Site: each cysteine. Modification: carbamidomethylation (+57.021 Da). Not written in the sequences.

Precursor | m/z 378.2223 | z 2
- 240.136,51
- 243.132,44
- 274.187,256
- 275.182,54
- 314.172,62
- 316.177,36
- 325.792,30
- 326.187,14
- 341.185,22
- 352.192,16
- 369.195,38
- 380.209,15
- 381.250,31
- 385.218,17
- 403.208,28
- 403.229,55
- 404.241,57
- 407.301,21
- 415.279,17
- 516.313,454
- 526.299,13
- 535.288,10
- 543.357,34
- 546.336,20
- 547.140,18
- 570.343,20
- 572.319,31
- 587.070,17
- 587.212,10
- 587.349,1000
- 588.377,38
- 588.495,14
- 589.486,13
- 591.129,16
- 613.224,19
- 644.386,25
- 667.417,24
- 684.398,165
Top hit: APAIEVR (prob. 0.99)
Chemical formula: C33H58N10O10 | Monoisotopic mass: 754.4337 Da | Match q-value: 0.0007 | Protein's organism: Caulobacter vibrioides | Specificity: one end was not made by the enzyme | Residues whose order the peaks leave open: V6-R7
Labelled peaks: 240.136 -> b3, 243.132 -> int. IE, 274.187 -> y2, 314.172 -> int. AIE, 385.218 -> y3-H2O, 403.229 -> y3, 516.313 -> y4, 587.349 -> y5, 684.398 -> y6

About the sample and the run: Origin (species): Caulobacter vibrioides NA1000. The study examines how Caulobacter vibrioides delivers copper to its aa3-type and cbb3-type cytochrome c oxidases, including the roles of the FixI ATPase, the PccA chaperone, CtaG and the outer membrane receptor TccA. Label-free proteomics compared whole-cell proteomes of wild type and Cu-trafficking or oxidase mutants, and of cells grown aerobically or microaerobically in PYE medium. The sample: strain: NA1000; material: whole cells. Protease: trypsin. Instrument = timsTOF Pro.